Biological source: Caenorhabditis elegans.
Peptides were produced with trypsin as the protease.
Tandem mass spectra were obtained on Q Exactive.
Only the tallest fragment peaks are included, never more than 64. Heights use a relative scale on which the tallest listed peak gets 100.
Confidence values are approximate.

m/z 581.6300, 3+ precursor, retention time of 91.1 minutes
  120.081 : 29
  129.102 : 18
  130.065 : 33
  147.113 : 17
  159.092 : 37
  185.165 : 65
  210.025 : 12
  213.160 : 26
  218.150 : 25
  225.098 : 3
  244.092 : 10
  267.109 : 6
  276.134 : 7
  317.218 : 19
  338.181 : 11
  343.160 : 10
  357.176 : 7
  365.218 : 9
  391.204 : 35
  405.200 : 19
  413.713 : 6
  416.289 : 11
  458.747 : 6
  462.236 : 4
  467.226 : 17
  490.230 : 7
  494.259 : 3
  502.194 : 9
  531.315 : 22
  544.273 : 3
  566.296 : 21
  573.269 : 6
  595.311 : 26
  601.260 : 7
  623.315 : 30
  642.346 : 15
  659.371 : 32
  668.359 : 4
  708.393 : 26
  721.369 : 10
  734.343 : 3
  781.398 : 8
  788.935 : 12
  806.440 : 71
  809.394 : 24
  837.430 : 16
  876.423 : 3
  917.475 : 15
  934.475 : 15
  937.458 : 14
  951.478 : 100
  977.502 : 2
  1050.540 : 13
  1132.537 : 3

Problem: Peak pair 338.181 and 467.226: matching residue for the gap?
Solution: Peak-to-peak difference 129.045; matches glutamate (E), residue mass 129.043.

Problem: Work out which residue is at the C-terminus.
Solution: Lysine, K.

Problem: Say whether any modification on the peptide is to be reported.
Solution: Negative.

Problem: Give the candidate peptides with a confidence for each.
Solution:
- LSHEVGWQFQDVVAK - fairly high, 90%

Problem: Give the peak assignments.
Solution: Imm-F (120.08) | y1-H2O (129.10) | y1 (147.11) | Imm-W (159.09) | y2 (218.15) | SH internal (225.10) | QD internal (244.09) | HE internal (267.11) | QF internal (276.13) | y3 (317.22) | b3 (338.18) | QDV internal (343.16) | b7^2+ (405.20) | y4 (416.29) | y8-H2O^2+ (458.75) | b4 (467.23) | FQDV internal (490.23) | y5 (531.32) | b5 (566.30) | b6 (623.32) | y6-NH3 (642.35) | y6 (659.37) | a7 (781.40) | y7 (806.44) | b7 (809.39) | y8-NH3 (917.48) | b8 (937.46)